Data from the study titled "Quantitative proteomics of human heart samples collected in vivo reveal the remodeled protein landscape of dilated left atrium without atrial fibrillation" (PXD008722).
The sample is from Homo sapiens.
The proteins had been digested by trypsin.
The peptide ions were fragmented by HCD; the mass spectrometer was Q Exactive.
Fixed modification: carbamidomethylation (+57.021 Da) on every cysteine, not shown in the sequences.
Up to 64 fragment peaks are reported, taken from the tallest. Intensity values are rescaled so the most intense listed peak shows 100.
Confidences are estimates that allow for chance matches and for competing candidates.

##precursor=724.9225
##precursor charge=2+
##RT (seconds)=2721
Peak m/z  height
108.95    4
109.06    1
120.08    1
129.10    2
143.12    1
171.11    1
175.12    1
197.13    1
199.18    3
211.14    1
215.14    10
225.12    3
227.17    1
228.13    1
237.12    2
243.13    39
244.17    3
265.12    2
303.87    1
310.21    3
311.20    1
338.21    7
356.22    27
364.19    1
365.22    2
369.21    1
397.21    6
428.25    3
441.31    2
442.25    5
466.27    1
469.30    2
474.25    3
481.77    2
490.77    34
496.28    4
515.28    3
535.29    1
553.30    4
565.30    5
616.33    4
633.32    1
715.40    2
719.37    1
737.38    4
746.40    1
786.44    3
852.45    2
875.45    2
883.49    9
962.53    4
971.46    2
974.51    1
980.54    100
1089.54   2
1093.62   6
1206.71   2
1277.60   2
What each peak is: y1-H2O 129.10, internal-AV-CO 143.12, internal-AV 171.11, internal-LL-CO 199.18, internal-IP 211.14, a2 215.14, b2-H2O 225.12, internal-LL 227.17, b2 243.13, y2 244.17, b3-H2O 338.21, b3 356.22, internal-PPAV 365.22, internal-PAVT 369.21, y4 428.25, a4 441.31, y9++ 442.25, internal-PPAVT 466.27, b4 469.30, y10-H2O++ 481.77, y10++ 490.77, y5 515.28, internal-PPAVTS 553.30, y6 616.33, y7 715.40, y8 786.44, y9 883.49, y10-H2O 962.53, y10 980.54, y11 1093.62, y12 1206.71
Match: ELLIPPAVTSPSPK
Match probability: 0.99
Formula: C67H113N15O20
Calculated monoisotopic mass: 1447.8286 Da
Explained intensity: 83%
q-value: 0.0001
Protein: Nascent polypeptide-associated complex subunit alpha, muscle-specific form (NACA, E9PAV3)
Residues: 1598-1611
Neutral mass: 1447.830 Da
Order not shown by the fragments: E1-L2, P11-S12, P13-K14